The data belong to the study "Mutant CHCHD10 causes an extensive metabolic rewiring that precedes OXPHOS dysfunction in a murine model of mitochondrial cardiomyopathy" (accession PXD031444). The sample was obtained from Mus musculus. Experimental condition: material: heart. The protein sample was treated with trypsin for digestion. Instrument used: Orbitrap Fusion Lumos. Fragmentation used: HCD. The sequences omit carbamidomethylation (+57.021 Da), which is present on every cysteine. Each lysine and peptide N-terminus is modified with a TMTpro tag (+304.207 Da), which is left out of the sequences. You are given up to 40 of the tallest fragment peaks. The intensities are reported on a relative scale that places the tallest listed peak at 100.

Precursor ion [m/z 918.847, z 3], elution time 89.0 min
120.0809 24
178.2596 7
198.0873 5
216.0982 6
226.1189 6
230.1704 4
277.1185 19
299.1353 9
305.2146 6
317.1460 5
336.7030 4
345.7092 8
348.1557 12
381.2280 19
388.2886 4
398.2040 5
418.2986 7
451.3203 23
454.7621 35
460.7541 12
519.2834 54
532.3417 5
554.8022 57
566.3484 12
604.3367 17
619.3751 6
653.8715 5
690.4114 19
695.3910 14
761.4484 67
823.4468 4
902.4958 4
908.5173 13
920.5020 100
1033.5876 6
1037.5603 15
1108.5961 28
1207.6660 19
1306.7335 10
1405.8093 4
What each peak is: 451.3203: y1 +K; 566.3484: y2 +D; 695.3910: y3 +E; 823.4468: y4 +Q; 920.5020: y5 +P; 460.7541: y5++; 1033.5876: y6 +I; 418.2986: b1 +I; 532.3417: b2 +N; 619.3751: b3 +S; 690.4114: b4 +A; 761.4484: b5 +A; 908.5173: b6 +F; 1037.5603: b7 +E; 1108.5961: b8 +A; 1207.6660: b9 +V; 1306.7335: b10 +V; 1405.8093: b11 +V; 902.4958: y5-H2O; 198.0873: int TN-H2O; 216.0982: int TN; 226.1189: int PQ; 277.1185: int FE; 299.1353: int TNT-H2O; 317.1460: int TNT; 348.1557: int AFE; 120.0809: F immonium; 305.2146: tag ion
Assignment: INSAAFEAVVVTNTIPQEDK, 0.99
Modifications: only the fixed ones
Intensity explained: 68%
Protein's organism: Mus musculus
Stretches of unproven order: T12-T14